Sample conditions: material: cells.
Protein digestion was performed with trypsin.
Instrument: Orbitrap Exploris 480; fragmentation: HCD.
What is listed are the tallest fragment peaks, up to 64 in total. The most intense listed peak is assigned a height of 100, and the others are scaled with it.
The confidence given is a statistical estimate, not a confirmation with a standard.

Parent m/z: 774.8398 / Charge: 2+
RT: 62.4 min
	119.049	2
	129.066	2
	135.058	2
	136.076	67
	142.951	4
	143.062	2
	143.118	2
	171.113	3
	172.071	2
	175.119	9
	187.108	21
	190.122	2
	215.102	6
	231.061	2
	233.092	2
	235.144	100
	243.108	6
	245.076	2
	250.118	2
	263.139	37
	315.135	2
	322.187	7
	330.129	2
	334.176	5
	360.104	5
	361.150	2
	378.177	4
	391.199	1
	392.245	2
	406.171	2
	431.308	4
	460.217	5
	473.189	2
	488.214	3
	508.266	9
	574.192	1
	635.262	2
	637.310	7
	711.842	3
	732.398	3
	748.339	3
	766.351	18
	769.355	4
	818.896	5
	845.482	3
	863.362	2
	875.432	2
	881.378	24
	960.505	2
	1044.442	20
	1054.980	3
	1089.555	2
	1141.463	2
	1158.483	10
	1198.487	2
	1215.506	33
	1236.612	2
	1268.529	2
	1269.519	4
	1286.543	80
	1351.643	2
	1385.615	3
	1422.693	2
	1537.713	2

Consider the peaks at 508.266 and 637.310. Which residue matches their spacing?
The distance between the peaks is 129.044, which fits the residue mass of glutamate (E), 129.043.

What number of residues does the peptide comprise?
Number of residues: 12.

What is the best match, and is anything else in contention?
YVAGNYDEEWFR (secure, 99%)

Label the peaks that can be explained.
y1 +R (175.119), y2 +F (322.187), y3 +W (508.266), y4 +E (637.310), y5 +E (766.351), y6 +D (881.378), y7 +Y (1044.442), y8 +N (1158.483), y9 +G (1215.506), y10 +A (1286.543), y11 +V (1385.615), b2 +YV (263.139), b3 +A (334.176), b4 +G (391.199), y5-18 (748.339), y6-18 (863.362), y8-17 (1141.463), y9-17 (1198.487), y10-18 (1268.529), y10-17 (1269.519), y10-17^2+ (635.262), b5-17 (488.214), a2 (235.144), internal-AG (129.066), internal-VA-28 (143.118), internal-VA (171.113), internal-GN (172.071), internal-AGN (243.108), internal-DE (245.076), internal-AGNY (406.171), immonium Y (136.076)
Probable co-eluting peptide: DVDDEIVDADFEDLGEDKRK (3+), giving b2 (215.102), b3 (330.129), y3 (431.308), y6 (732.398), y7 (845.482), y8 (960.505), y9 (1089.555), y11 (1351.643), y12 (1422.693), y13 (1537.713)